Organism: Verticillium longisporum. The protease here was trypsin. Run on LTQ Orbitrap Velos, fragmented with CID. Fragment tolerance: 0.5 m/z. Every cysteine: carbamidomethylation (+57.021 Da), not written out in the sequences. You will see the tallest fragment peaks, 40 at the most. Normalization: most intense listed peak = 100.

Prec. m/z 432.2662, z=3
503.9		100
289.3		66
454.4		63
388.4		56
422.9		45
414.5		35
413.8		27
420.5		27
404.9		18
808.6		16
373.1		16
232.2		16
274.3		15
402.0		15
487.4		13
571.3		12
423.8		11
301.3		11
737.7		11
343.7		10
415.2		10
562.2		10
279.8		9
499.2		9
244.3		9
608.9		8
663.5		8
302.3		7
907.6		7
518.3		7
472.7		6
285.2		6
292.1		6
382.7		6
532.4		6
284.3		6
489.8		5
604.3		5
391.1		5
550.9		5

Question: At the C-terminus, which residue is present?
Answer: Arginine, R.

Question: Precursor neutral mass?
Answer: 1293.777 Da [(m/z − 1.00728) × 3].

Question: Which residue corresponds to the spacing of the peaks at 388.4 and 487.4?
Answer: A residue mass of 99.1, that of valine (V), matches the observed gap of 99.0.

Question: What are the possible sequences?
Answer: KLDPLGLAVVGGR, probability 0.99

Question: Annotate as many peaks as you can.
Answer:
232.2,y2
289.3,y3
388.4,y4
487.4,y5
244.3,y5^2
279.8,y6^2
284.3,b5^2
808.6,b8
404.9,b8^2
907.6,b9
503.9,b10^2
532.4,b11^2
518.3,y11-18^2
454.4,b4 or b9^2

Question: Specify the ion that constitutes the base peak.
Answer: The identity of the m/z 503.9 peak is b10^2: the first 10 residues (KLDPLGLAVV), charge 2+.

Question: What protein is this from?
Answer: FAD-binding PCMH-type domain-containing protein (BN1723_013091, A0A0G4LNV3), residues 414 to 426; number of other genes with the same peptide: 2.

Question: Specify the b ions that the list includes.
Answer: b5, b8, b9, b10 and b11.

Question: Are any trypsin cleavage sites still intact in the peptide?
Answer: Count: 1. Location: after K1.